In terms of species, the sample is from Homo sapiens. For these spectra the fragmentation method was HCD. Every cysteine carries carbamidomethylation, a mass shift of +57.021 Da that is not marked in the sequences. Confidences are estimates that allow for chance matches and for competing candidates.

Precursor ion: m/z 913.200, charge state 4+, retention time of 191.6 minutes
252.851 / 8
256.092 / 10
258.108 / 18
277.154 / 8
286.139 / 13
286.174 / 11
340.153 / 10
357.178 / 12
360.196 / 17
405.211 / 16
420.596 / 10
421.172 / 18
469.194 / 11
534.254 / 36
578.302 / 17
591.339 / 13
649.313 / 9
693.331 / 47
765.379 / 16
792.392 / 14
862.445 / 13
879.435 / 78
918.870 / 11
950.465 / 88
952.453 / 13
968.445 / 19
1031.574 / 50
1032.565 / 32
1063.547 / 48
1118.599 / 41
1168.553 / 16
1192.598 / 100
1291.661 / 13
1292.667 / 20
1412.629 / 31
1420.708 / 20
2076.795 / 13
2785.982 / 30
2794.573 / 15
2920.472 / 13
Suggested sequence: (+42.01)-YLVQYMQFSGSLHTKLYQEVEIASVDAFQGR, 90%
Explained intensity: 61%; Source protein: Regulator of nonsense transcripts 1 (UPF1, Q92900); Order not shown by the fragments: Y1-Q7, F8-Q18, A27-F28, Q29-R31
Peak assignments: 360.196 (y3+ +QGR), 578.302 (y5+ +AF), 693.331 (y6+ +D), 792.392 (y7+ +V), 879.435 (y8+ +S), 950.465 (y9+ +A), 1063.547 (y10+ +I), 1192.598 (y11+ +E), 1291.661 (y12+ +V), 1420.708 (y13+ +E), 968.445 (b7+), 258.108 (internal QE), 277.154 (internal LY), 286.139 (internal VDA), 357.178 (internal QEV), 405.211 (internal LYQ), 421.172 (internal YQE), 534.254 (internal LYQE), 1292.667 (y12+ M+1)